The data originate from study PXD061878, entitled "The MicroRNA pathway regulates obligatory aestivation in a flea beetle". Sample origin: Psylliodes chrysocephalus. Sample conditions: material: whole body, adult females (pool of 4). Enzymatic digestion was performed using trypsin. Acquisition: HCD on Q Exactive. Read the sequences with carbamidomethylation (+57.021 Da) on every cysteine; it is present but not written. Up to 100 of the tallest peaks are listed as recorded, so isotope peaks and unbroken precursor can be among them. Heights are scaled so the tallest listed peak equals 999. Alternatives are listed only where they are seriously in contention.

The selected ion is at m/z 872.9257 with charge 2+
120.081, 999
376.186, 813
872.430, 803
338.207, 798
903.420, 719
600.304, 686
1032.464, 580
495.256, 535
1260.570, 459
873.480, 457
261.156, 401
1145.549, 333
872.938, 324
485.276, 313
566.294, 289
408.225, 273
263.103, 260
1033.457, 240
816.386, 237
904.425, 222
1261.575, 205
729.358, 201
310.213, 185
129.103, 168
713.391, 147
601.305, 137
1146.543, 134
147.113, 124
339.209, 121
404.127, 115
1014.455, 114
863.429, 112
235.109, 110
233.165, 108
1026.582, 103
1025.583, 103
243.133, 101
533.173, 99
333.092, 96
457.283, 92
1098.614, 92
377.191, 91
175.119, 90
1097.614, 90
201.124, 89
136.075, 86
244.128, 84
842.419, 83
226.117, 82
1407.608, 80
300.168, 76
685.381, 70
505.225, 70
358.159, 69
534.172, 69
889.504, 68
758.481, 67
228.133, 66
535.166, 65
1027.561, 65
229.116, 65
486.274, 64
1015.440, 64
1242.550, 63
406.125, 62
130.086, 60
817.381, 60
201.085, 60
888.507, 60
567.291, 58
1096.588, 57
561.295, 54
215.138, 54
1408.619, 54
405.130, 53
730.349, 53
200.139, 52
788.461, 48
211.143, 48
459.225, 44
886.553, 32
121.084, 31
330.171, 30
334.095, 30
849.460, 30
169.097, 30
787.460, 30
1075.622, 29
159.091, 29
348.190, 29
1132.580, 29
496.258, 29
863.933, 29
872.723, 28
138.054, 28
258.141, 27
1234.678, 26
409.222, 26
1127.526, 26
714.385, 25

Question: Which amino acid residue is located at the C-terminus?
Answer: K = lysine.

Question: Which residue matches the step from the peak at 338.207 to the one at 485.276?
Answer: They sit 147.069 apart, and that matches phenylalanine (F) (residue mass 147.068).

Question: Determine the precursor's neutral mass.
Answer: With 1.00728 as the proton mass, (m/z − 1.00728) × 2 = 1743.837 Da.

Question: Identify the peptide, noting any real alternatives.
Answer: (-17.03)-QLLFDLESSYASFNK - 99%

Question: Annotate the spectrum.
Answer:
immonium F 120.08
immonium F isotope 121.08
y_1-H2O 129.10
y_1-NH3 130.09
immonium Y 136.08
y_1 147.11
int. DL-CO 201.12
int. LE-CO 215.14
int. DL 229.12
int. YA 235.11
int. LE 243.13
y_2-NH3 244.13
y_2 261.16
int. FD 263.10
a_3 310.21
b_3 338.21
b_3 isotope 339.21
int. DLE 358.16
int. LFD 376.19
int. LFD isotope 377.19
y_3 408.23
a_4 457.28
b_4 485.28
y_4 495.26
y_4 isotope 496.26
y_5 566.29
b_5 600.30
b_5 isotope 601.31
b_6 713.39
y_6 729.36
y_7 816.39
y_8 903.42
y_8 isotope 904.43
y_9-H2O 1014.46
y_9-NH3 1015.44
y_9 1032.46
y_10 1145.55
y_10 isotope 1146.54
y_11 1260.57
y_11 isotope 1261.58

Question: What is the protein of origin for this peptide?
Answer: Vacuolar protein sorting-associated protein 28 homolog (PSYICH_LOCUS11564, A0A9P0GJD0), residues 194 to 208.

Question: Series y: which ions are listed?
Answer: y1, y2, y3, y4, y5, y6, y7, y8, y9, y10 and y11.